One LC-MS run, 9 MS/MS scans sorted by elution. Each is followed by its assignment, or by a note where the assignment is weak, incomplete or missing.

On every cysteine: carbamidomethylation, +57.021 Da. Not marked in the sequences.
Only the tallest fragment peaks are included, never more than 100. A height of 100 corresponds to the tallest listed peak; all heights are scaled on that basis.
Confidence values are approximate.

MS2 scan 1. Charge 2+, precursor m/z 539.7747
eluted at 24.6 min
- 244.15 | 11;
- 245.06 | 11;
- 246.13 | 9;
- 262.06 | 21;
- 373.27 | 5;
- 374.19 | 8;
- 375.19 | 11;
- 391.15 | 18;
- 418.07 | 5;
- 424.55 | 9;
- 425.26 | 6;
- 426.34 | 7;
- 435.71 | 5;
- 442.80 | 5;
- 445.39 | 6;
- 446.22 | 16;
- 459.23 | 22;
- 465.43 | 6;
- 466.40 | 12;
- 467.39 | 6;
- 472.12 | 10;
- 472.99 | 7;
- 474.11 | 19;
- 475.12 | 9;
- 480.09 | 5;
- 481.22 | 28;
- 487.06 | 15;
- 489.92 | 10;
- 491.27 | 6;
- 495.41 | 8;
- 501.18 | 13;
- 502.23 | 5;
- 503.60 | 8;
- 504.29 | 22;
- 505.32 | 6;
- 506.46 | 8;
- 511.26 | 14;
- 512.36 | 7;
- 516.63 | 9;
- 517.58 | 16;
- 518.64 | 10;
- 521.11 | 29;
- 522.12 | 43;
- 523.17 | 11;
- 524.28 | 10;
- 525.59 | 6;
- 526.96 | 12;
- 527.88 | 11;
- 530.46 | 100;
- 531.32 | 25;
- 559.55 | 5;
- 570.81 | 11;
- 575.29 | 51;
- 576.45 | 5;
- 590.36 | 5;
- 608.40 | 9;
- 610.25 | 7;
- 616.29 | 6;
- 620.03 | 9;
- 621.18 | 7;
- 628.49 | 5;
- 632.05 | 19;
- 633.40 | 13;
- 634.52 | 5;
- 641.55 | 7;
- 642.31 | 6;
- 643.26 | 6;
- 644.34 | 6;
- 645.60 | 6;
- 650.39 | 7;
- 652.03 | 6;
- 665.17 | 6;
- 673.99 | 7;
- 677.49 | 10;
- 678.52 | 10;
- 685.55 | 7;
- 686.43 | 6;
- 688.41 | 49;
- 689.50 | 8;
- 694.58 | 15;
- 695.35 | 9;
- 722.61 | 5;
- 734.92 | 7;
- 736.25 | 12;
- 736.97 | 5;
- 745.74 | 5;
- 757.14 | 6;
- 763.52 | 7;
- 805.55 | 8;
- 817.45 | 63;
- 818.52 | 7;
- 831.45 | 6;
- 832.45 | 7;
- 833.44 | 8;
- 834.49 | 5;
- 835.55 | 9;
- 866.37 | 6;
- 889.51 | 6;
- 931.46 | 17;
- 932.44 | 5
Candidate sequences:
1. FNEIEAEVK [99%]
Explained peaks: 246.13 y2; 375.19 y3; 446.22 y4; 575.29 y5; 688.41 y6; 817.45 y7; 931.46 y8; 466.40 y8^2+; 262.06 b2; 391.15 b3; 504.29 b4; 633.40 b5; 833.44 b7; 932.44 b8; 244.15 b2-H2O; 374.19 b3-NH3; 616.29 b5-NH3; 530.46 prec-H2O^2+; 505.32 b4 iso1; 576.45 y5 iso1; 634.52 b5 iso1; 689.50 y6 iso1; 818.52 y7 iso1; 834.49 b7 iso1

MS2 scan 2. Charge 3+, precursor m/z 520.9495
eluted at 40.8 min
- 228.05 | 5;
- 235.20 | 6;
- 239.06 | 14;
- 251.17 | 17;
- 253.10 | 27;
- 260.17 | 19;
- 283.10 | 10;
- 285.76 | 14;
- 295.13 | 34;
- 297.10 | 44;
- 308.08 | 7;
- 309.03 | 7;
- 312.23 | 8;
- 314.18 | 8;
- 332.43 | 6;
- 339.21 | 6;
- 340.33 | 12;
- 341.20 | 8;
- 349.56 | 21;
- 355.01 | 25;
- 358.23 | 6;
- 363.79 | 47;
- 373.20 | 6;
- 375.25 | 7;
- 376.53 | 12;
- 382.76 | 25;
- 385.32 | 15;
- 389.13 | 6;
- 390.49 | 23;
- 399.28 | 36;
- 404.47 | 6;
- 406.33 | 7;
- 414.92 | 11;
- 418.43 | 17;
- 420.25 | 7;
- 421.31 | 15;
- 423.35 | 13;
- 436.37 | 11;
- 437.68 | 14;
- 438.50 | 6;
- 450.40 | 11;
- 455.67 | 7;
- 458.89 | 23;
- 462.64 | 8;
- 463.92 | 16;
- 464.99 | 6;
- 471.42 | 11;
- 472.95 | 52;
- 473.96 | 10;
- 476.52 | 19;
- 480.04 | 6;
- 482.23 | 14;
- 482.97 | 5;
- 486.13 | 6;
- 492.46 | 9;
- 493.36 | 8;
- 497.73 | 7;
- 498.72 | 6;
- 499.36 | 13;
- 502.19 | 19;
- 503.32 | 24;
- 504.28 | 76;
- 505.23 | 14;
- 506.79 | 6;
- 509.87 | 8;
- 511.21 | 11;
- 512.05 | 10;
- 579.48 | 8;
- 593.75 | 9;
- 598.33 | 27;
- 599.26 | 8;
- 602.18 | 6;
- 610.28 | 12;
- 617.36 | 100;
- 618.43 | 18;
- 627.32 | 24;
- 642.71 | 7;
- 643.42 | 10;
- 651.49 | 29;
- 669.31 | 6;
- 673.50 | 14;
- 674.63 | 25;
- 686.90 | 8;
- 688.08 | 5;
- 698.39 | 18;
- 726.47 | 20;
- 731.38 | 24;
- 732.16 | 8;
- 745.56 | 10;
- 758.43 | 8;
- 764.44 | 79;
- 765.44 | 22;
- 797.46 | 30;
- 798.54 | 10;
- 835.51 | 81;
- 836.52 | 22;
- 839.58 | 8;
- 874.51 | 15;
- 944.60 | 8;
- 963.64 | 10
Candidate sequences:
1. VNREVQAFLQ[Deamidated]DLK [98%]
Explained peaks: 260.17 y2; 375.25 y3; 504.28 y4; 617.36 y5; 764.44 y6; 382.76 y6^2+; 835.51 y7; 418.43 y7^2+; 674.63 y11^2+; 731.38 y12^2+; 499.36 b4; 598.33 b5; 726.47 b6; 363.79 b6^2+; 797.46 b7; 399.28 b7^2+; 944.60 b8; 472.95 b8^2+; 593.75 b10^2+; 651.49 b11^2+; 358.23 y3-NH3; 463.92 b8-H2O^2+; 482.23 y8^2+ or b4-NH3; 505.23 y4 iso1; 599.26 b5 iso1; 618.43 y5 iso1; 765.44 y6 iso1; 798.54 b7 iso1; 836.52 y7 iso1

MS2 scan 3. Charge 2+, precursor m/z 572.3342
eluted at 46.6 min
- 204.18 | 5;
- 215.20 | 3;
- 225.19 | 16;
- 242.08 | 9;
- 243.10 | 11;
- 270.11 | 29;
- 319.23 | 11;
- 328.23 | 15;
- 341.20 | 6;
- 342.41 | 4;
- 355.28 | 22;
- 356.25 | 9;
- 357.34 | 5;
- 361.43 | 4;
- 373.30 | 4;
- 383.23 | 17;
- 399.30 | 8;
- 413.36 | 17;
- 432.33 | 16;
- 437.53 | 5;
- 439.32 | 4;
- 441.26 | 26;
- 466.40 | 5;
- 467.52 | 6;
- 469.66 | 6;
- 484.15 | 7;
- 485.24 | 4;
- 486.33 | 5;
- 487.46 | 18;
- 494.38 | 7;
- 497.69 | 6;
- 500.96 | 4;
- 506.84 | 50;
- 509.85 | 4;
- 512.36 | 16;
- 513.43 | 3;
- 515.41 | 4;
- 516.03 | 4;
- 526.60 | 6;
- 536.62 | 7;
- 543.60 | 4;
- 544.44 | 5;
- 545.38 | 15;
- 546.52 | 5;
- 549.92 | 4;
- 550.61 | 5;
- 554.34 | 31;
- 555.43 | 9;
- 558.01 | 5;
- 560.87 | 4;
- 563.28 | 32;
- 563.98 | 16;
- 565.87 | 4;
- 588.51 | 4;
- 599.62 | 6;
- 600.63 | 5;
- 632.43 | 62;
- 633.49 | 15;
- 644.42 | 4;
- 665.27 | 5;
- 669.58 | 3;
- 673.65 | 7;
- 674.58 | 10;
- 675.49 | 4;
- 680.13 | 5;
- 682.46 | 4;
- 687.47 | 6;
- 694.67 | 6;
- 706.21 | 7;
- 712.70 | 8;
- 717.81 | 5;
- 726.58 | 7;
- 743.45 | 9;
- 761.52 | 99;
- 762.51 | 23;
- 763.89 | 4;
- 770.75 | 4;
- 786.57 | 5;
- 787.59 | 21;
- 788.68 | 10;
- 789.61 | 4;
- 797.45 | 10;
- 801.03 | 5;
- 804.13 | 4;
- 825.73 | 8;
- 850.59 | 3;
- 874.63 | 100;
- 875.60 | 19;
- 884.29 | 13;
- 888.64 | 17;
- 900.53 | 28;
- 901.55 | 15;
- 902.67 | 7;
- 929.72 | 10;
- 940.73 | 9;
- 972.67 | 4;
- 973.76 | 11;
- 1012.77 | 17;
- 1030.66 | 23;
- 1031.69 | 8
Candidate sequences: none found

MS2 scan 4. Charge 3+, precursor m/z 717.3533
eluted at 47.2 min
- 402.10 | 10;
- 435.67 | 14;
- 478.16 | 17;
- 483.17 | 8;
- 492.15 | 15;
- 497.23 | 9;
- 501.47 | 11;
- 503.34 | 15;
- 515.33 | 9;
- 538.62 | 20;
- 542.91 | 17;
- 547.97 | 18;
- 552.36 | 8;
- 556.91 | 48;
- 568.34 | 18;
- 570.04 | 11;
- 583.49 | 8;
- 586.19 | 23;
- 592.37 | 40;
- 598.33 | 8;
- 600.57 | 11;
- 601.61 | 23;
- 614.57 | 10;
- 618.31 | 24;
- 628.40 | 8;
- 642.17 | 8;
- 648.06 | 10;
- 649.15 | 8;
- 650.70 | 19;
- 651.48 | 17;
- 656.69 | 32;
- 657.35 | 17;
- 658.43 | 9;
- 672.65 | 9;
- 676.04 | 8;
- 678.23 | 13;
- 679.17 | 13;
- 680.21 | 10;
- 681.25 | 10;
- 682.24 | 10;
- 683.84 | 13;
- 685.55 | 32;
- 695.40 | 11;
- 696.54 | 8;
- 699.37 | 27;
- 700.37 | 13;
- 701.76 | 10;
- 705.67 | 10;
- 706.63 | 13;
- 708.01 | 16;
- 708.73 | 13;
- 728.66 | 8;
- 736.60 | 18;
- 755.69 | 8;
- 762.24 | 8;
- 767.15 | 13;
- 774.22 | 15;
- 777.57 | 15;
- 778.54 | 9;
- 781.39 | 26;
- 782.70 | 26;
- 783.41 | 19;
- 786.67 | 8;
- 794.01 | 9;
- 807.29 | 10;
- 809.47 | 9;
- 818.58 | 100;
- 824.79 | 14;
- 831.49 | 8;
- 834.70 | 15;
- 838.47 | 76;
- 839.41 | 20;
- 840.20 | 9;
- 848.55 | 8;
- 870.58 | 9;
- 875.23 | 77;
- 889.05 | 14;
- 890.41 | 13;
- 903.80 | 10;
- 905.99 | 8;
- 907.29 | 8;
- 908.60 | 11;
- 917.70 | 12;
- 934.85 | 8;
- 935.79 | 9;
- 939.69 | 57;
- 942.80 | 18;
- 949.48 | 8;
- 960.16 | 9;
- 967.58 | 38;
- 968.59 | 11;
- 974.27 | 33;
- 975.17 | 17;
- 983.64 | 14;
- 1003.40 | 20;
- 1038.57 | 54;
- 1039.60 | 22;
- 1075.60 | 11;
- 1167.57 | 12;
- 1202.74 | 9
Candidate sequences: unidentified

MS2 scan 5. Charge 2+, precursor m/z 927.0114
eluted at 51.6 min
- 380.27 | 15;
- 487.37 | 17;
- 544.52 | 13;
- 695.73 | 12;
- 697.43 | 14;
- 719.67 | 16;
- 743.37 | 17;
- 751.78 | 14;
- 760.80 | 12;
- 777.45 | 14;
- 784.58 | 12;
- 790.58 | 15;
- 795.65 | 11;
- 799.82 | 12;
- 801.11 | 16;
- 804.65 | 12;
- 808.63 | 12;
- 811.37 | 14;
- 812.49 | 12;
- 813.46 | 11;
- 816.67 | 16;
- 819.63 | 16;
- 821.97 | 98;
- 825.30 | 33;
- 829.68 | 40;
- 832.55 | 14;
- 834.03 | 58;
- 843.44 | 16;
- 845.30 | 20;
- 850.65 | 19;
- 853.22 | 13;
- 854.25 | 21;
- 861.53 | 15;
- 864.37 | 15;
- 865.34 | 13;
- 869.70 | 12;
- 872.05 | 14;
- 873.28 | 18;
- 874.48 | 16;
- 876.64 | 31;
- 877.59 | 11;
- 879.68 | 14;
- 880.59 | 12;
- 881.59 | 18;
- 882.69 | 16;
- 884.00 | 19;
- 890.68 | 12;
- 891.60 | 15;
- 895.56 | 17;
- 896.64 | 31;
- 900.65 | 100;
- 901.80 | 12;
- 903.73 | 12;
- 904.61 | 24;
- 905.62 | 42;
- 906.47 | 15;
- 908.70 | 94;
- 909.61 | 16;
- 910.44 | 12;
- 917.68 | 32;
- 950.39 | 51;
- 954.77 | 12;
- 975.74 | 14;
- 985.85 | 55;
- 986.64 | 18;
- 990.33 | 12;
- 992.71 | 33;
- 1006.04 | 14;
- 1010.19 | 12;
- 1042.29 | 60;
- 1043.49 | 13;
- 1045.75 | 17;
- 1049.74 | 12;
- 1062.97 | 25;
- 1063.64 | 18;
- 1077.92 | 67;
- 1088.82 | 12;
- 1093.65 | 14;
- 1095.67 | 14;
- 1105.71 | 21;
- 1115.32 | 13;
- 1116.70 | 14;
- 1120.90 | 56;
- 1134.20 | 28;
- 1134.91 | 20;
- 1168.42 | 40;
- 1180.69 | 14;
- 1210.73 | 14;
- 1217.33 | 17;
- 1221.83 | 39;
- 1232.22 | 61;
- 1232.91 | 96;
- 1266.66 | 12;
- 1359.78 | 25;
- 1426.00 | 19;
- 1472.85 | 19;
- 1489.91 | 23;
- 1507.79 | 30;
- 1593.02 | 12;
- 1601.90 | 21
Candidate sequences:
1. SVIGAGFTGATTAFLIAQK [99%]
Explained peaks: 719.67 y6; 891.60 y8; 992.71 y9; 1120.90 y11; 1221.83 y12; 1426.00 y14; 834.03 y17^2+; 861.53 b10; 1507.79 b16; 1116.70 b13-H2O; 1489.91 b16-H2O; 790.58 y7 or b9; 1045.75 y10-H2O or b12-H2O; 1063.64 y10 or b12; 917.68 prec-H2O^2+

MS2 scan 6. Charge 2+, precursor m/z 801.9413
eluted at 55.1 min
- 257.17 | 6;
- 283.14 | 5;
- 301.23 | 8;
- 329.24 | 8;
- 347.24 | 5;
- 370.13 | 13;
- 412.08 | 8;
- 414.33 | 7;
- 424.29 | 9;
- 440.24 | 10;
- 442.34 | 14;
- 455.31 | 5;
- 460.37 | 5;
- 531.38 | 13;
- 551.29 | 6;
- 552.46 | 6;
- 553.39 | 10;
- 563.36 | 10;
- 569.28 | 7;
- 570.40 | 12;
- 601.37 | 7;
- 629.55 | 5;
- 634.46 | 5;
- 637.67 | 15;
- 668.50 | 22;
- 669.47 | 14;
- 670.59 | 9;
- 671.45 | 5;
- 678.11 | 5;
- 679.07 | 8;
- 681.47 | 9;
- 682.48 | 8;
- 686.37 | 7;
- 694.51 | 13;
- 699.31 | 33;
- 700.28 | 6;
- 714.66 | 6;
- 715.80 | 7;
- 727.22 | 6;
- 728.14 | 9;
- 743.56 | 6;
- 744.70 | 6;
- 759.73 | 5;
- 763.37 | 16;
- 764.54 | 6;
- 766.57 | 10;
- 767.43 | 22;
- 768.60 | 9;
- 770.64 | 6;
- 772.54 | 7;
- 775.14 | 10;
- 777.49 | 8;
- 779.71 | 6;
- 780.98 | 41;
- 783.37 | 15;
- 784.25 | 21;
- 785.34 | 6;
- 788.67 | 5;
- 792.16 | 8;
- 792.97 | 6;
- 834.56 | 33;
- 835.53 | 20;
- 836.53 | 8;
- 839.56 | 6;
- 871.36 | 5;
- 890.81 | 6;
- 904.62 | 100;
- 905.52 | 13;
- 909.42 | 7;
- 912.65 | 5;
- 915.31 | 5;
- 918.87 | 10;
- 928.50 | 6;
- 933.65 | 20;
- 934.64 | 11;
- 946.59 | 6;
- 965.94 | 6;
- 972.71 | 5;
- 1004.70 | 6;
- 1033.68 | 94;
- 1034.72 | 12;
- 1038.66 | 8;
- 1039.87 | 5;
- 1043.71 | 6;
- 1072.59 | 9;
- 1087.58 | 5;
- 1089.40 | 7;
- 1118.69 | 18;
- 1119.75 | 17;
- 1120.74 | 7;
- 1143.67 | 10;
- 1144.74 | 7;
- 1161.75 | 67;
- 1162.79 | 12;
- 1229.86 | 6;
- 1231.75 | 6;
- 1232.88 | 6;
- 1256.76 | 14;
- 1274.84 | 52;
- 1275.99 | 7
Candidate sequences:
1. N[Deamidated]GGVLQQ[Deamidated]PLYALTVK [95%]
Explained peaks: 347.24 y3; 460.37 y4; 531.38 y5; 694.51 y6; 904.62 y8; 1033.68 y9; 1161.75 y10; 1274.84 y11; 329.24 b4; 442.34 b5; 570.40 b6; 699.31 b7; 1072.59 b10; 1143.67 b11; 1256.76 b12; 424.29 b5-H2O; 552.46 b6-H2O; 553.39 b6-NH3; 681.47 b7-H2O; 301.23 a4; 414.33 a5; 700.28 b7 iso1; 905.52 y8 iso1; 1034.72 y9 iso1; 1162.79 y10 iso1; 1275.99 y11 iso1

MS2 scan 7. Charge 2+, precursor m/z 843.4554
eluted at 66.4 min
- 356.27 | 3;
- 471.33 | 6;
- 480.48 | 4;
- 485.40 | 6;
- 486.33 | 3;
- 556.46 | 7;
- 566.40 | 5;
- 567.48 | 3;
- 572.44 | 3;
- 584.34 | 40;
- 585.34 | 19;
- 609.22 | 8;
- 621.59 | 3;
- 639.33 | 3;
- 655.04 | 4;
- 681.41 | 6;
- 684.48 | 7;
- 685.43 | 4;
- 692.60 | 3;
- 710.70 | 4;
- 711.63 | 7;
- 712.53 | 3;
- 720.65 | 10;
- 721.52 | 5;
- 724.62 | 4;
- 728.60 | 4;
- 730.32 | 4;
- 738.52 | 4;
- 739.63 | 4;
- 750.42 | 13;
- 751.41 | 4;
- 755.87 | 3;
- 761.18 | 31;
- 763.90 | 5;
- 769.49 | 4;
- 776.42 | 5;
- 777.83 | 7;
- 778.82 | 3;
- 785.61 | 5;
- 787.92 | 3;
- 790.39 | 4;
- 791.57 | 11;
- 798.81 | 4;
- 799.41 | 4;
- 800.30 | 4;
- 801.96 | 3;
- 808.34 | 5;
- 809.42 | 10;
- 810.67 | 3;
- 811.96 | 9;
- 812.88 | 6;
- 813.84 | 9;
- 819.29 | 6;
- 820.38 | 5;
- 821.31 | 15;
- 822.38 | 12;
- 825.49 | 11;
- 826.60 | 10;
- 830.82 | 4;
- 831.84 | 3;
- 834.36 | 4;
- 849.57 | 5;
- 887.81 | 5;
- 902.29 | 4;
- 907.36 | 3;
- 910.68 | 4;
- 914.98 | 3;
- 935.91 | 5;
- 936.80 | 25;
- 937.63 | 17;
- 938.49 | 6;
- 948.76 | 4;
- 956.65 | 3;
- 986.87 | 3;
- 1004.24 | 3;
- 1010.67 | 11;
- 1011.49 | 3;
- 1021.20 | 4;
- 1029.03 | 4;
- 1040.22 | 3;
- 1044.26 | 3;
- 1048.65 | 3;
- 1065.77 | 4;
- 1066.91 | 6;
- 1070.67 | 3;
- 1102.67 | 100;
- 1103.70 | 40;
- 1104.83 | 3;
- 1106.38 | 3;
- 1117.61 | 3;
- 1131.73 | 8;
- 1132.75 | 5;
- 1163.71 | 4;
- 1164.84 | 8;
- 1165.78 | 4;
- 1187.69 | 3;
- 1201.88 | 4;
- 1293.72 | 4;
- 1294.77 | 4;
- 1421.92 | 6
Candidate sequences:
1. LLEEVPGVVEVEQVF [99%]
Explained peaks: 750.42 y6; 849.57 y7; 1102.67 y10; 356.27 b3; 485.40 b4; 584.34 b5; 681.41 b6; 738.52 b7; 936.80 b9; 1065.77 b10; 1164.84 b11; 1293.72 b12; 1421.92 b13; 566.40 b5-H2O; 720.65 b7-H2O; 556.46 a5; 585.34 b5 iso1; 721.52 b7-H2O iso1; 751.41 y6 iso1; 937.63 b9 iso1; 1103.70 y10 iso1; 1165.78 b11 iso1; 1294.77 b12 iso1

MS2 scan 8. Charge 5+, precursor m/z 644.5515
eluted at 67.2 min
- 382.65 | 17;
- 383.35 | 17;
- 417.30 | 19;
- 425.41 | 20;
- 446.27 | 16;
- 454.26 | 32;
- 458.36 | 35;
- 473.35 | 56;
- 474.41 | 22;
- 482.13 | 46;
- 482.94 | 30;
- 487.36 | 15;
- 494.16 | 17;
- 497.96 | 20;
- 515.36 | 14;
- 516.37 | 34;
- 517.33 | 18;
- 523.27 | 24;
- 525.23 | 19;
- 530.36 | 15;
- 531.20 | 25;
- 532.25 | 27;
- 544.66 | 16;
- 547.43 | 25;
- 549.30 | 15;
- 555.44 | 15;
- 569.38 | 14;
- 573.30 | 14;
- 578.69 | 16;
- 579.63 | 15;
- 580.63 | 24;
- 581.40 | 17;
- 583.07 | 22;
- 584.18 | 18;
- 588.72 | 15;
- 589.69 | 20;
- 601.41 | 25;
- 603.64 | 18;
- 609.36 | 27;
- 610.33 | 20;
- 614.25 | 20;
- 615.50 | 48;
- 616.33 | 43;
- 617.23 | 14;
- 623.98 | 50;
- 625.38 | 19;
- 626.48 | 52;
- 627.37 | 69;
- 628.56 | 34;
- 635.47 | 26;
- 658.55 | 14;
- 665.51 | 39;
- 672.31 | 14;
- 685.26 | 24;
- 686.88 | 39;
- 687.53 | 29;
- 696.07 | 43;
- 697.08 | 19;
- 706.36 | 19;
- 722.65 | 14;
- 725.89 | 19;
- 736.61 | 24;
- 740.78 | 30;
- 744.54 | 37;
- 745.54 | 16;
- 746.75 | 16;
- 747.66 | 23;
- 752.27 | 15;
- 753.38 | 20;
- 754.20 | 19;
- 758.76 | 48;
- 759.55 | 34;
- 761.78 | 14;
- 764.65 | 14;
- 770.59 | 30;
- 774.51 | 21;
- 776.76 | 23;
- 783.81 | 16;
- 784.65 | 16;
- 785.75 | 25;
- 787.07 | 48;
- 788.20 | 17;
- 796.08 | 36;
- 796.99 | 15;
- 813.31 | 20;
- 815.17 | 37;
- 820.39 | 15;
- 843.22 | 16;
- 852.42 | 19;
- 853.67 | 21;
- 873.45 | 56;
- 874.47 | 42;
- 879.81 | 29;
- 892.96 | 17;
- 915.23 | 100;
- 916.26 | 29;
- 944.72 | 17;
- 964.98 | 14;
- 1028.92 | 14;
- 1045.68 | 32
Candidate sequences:
1. RVPTPNVSLVDLVAELNQEVTAEEVNAALK [99%]
Explained peaks: 516.37 y5; 615.50 y6; 744.54 y7; 873.45 y8; 1045.68 y10; 815.17 y15^2+; 879.81 y16^2+; 915.23 y17^2+; 665.51 b6; 696.07 b13^2+; 796.08 b15^2+; 745.54 y7 iso1

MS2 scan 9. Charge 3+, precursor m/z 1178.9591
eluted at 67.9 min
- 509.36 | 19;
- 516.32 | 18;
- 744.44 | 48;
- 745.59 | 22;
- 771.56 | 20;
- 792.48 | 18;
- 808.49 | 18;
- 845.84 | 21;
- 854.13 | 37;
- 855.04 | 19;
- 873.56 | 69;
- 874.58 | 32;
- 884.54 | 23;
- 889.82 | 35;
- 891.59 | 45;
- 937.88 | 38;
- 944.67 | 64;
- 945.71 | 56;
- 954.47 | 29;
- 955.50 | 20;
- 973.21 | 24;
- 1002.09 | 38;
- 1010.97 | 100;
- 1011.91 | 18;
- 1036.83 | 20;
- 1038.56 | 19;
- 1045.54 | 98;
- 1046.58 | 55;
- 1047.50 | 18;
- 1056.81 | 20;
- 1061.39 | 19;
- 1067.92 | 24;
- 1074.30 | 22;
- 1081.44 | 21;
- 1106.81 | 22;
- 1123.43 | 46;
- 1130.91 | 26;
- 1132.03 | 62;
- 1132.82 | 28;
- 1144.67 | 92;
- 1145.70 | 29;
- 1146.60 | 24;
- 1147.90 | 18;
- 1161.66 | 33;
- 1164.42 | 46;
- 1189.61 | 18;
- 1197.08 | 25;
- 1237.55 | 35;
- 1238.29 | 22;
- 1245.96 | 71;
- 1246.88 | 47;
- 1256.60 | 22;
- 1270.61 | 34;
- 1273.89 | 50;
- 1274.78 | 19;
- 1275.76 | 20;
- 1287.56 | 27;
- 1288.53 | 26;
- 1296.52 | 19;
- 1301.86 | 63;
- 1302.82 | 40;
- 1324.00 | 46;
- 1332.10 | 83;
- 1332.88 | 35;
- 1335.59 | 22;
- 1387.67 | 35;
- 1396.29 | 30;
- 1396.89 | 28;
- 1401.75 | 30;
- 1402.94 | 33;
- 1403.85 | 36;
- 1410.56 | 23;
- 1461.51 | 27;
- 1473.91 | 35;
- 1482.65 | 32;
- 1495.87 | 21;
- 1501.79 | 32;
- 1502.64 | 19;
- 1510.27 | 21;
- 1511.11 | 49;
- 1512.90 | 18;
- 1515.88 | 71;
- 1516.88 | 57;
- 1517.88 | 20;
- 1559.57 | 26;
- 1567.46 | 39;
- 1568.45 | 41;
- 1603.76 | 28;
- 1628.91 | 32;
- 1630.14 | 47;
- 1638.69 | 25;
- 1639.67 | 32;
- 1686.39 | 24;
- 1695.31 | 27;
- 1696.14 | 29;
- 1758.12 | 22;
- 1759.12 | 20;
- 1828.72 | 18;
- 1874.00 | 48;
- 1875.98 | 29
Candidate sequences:
1. GGAMRVPTPNVSLVDLVAELNQEVTAEEVNAALK [90%]
Explained peaks: 516.32 y5; 744.44 y7; 873.56 y8; 944.67 y9; 1045.54 y10; 1144.67 y11; 1273.89 y12; 1401.75 y13; 1515.88 y14; 1628.91 y15; 1758.12 y16; 1482.65 y28^2+; 854.13 b17^2+; 889.82 b18^2+; 954.47 b19^2+; 1010.97 b20^2+; 1132.03 b22^2+; 1245.96 b24^2+; 1296.52 b25^2+; 1332.10 b26^2+; 1396.29 b27^2+; 1510.27 b29^2+; 1567.46 b30^2+; 1638.69 b32^2+; 1695.31 b33^2+; 745.59 y7 iso1; 874.58 y8 iso1; 1046.58 y10 iso1; 1145.70 y11 iso1; 1274.78 y12 iso1; 1516.88 y14 iso1; 1759.12 y16 iso1

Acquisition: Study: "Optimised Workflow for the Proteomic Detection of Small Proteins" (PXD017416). Sample origin: Bacillus subtilis subsp. subtilis str. 168. Peptides were produced with trypsin as the protease. Dissociation method: CID. The fragment scans are low resolution (about ±0.5 m/z).